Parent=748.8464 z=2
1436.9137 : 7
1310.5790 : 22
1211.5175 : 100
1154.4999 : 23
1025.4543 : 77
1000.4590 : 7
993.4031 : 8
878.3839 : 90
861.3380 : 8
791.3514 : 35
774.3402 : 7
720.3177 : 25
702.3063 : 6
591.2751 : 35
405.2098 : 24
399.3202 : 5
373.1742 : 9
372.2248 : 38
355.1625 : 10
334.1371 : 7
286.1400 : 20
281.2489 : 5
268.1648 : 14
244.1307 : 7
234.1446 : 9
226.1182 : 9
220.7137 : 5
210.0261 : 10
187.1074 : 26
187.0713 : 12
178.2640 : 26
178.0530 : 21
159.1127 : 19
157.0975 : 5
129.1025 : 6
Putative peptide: VSVGEFSAEGEGNSK
Reliability: 99%
Modifications: none
Calculated monoisotopic mass: 1495.6791 Da
Precursor mass error: -0.5 ppm
Backbone bonds with an ion: 10 of 14
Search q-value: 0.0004
Source protein: Double-stranded RNA-binding protein Staufen homolog 2 (Stau2, Q8CJ67)
Taxon: Mus musculus
Observed mass: 1495.678 Da
What each peak is:
1436.9137 : 7 (?)
1310.5790 : 22 (y13)
1211.5175 : 100 (y12)
1154.4999 : 23 (y11)
1025.4543 : 77 (y10)
1000.4590 : 7 (?)
993.4031 : 8 (?)
878.3839 : 90 (y9)
861.3380 : 8 (?)
791.3514 : 35 (y8)
774.3402 : 7 (?)
720.3177 : 25 (y7)
702.3063 : 6 (y7-H2O)
591.2751 : 35 (y6)
405.2098 : 24 (y4)
399.3202 : 5 (?)
373.1742 : 9 (int SVGE)
372.2248 : 38 (?)
355.1625 : 10 (?)
334.1371 : 7 (int GEF)
286.1400 : 20 (int VGE)
281.2489 : 5 (?)
268.1648 : 14 (b3-H2O)
244.1307 : 7 (int SVG)
234.1446 : 9 (y2)
226.1182 : 9 (int SVG-H2O)
220.7137 : 5 (?)
210.0261 : 10 (?)
187.1074 : 26 (b2)
187.0713 : 12 (int GE)
178.2640 : 26 (?)
178.0530 : 21 (?)
159.1127 : 19 (a2)
157.0975 : 5 (int VG)
129.1025 : 6 (y1-H2O)

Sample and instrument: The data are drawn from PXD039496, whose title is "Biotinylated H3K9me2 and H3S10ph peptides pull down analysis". Sample source (organism): Mus musculus. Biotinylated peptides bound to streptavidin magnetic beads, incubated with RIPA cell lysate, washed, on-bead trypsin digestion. Experimental condition: strain: EGFP-SSC cell line; material: spermatogonial stem cell lysate; treatment: H3K9me2 peptide bait; time: 48 h differentiation co-culture; extract: biotin-streptavidin peptide pull-down, on-bead digest. enzyme=trypsin. Instrument: Orbitrap Fusion Lumos. The peak lists were processed by MaxQuant, which moves fragments of known charge to their 1+ m/z.